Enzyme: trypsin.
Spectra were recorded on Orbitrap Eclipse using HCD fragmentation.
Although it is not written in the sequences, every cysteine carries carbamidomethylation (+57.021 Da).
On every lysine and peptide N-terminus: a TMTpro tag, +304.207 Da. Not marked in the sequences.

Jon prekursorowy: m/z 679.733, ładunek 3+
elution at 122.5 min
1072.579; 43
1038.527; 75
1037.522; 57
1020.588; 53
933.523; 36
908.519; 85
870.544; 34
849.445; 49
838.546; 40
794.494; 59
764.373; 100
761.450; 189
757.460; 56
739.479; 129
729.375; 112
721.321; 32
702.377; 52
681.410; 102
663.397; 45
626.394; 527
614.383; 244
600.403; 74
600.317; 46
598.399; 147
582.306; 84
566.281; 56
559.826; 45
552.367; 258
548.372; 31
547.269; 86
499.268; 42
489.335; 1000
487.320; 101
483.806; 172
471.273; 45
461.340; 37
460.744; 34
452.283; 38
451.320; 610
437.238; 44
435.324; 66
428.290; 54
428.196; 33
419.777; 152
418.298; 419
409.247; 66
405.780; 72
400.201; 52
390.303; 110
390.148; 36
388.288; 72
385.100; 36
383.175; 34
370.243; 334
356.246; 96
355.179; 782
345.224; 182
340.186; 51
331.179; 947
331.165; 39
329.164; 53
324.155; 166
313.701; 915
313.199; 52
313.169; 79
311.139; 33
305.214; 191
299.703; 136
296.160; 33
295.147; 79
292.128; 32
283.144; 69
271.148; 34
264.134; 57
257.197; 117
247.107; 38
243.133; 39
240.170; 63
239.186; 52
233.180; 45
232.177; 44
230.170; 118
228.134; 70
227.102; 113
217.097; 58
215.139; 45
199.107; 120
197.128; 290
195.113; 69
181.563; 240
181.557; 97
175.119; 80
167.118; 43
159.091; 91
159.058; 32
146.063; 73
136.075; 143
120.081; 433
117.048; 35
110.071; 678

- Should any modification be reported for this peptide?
  Modifications to report: none.

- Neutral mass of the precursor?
  2036.177 Da = 3 × (m/z − 1.00728).

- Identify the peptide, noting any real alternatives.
  1. IAHLVQYFFYK (confidence 99%)

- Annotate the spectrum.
  immonium H (110.071); immonium F (120.081); immonium Y (136.075); internal VQ (228.134); internal QY-CO (264.134); internal YF-CO (283.144); internal QY (292.128); whole tag (305.214); internal YF (311.139); b_3^2+ (313.701); b_4^2+ (370.243); a_1 (390.303); b_1 (418.298); b_5^2+ (419.777); y_1 (451.320); a_2 (461.340); b_6^2+ (483.806); b_2 (489.335); a_3 (598.399); y_2 (614.383); b_3 (626.394); b_4 (739.479); y_3 (761.450); b_5 (838.546); y_4 (908.519)

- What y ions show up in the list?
  y1, y2, y3 and y4.

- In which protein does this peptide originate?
  Phospholipid-transporting ATPase IG (ATP11C, Q8NB49), residues 873 to 883.

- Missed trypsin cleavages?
  No site was missed.